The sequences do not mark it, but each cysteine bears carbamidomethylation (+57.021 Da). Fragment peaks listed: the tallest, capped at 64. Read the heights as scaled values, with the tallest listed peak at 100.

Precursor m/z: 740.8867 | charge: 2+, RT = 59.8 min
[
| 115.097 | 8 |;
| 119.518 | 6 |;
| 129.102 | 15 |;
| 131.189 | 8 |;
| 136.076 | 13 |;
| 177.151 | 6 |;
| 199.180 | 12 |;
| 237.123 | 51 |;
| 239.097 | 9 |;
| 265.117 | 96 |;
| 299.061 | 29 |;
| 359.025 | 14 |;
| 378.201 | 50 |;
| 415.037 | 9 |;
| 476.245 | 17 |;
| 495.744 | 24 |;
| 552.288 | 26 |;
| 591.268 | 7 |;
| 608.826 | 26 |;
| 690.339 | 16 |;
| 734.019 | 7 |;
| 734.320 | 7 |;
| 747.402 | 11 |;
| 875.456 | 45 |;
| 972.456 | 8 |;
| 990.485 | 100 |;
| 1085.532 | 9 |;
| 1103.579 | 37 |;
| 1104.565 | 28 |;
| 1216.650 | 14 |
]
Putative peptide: TYLIN(deam)GKVDEATR, 0.99
Modifications: deamidation on N5; Molecular formula: C64H105N17O23; Theoretical neutral mass: 1479.7569 Da; Error: +1.3 ppm; Intensity explained: 69%; Cleavages seen: 7 of 12; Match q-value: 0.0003; From protein: Ribonuclease R (rnr, A0ABM5M0Y5); Organism: Bacillus atrophaeus
Annotation: y4 476.25; y5 591.27; y6 690.34; y8 875.46; y9 990.49; y9^2 495.74; y10^2 552.29; y11 1216.65; y11^2 608.83; b2 265.12; b3 378.20; a2 237.12; imm Y 136.08

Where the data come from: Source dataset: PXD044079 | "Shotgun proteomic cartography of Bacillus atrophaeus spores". Origin (species): Bacillus atrophaeus ATCC 9372. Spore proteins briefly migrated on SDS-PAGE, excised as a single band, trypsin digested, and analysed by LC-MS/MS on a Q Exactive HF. Proteins were subjected to digestion with trypsin. MS/MS acquired on Q Exactive HF.